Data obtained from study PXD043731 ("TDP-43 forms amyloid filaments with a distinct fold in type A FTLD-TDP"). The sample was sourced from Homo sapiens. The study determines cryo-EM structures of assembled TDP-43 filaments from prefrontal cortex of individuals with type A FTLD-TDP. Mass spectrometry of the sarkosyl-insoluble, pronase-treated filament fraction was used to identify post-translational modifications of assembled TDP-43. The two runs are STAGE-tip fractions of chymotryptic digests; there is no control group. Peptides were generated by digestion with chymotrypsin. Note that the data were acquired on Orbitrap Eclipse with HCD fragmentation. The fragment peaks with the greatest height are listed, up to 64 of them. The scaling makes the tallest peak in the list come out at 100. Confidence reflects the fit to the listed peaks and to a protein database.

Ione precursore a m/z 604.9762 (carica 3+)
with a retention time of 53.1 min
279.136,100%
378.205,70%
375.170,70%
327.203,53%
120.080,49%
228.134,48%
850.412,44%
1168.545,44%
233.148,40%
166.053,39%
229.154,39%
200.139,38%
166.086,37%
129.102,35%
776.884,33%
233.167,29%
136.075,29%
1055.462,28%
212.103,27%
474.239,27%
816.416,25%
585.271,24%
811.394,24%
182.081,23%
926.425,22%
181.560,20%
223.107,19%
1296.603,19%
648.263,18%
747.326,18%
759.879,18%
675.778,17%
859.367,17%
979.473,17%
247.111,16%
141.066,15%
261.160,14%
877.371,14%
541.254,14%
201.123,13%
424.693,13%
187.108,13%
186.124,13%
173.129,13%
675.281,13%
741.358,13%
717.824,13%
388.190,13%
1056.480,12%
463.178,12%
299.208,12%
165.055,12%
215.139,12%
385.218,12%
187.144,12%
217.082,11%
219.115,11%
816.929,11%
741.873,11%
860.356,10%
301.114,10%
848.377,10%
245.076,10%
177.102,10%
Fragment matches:
mz,ion
120.080,imm. F
136.075,imm. Y
182.081,y1
233.167,a2
261.160,b2
385.218,int AGKQ
741.358,y13^2
776.884,y14^2
811.394,y7
816.416,b15^2
850.412,y15^2
926.425,y8
1055.462,y9
1168.545,y10
1296.603,y11
Possible sequences: {"IFAGKQLEDGRTLSDY": "secure"}
Mods: none; Elemental formula: C80H125N21O27; Theoretical neutral mass: 1811.9054 Da; Mass error: +0.8 ppm; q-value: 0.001; Residues whose order the peaks leave open: G4-K5, G10-D15